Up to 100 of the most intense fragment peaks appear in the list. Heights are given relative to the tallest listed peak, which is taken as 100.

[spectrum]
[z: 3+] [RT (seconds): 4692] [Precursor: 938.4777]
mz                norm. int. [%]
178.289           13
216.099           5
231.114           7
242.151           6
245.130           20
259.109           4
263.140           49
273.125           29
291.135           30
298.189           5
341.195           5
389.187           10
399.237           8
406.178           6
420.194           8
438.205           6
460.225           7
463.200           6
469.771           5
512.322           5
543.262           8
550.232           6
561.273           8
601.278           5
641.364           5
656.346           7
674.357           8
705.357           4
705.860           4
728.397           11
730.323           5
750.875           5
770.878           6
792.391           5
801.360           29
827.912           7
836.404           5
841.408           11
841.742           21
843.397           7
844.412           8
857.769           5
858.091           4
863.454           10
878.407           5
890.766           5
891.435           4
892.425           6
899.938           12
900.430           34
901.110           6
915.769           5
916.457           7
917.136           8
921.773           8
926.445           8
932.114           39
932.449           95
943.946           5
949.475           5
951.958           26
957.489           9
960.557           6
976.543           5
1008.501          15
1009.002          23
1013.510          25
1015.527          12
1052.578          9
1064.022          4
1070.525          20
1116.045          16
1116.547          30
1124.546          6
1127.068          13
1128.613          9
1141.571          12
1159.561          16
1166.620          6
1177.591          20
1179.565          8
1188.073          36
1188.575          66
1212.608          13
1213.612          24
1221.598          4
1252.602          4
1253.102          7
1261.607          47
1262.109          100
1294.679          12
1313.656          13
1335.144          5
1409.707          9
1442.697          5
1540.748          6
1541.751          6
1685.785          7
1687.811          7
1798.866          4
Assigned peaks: {"y(3)": 341.195, "y(5)": 601.278, "y(6)": 730.323, "y(7)": 801.360, "y(8)": 900.430, "y(9)": 1013.510, "y(10)": 1141.571, "y(11)": 1212.608, "y(12)": 1313.656, "y(13)": 1442.697, "y(15)": 1685.785, "y(15)^2": 843.397, "y(16)": 1798.866, "y(16)^2": 899.938, "y(17)^2": 949.475, "y(19)^2": 1070.525, "y(20)^2": 1127.068, "y(21)^2": 1177.591, "y(23)^3": 858.091, "b(3)": 242.151, "b(4)": 389.187, "b(5)": 460.225, "b(6)": 561.273, "b(7)": 674.357, "b(9)": 916.457, "b(10)": 1015.527, "b(11)": 1128.613, "y(10)-NH3": 1124.546, "b(6)-H2O": 543.262, "b(7)-H2O": 656.346, "precursor-CH4SO^3": 917.136}
Possible sequences:
  LGAM(ox)ATINQVIDQETAQLVAEEMGHK, 90%
Molecular formula: C118H197N33O42S2
Bonds covered: 18 of 25
Measured neutral mass: 2812.411 Da

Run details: This sample is of Escherichia coli origin. Recorded for this sample: fraction: peptide SEC fraction 7. Protease: trypsin. Peptides were fragmented with HCD and the spectra were recorded on Orbitrap Fusion Lumos.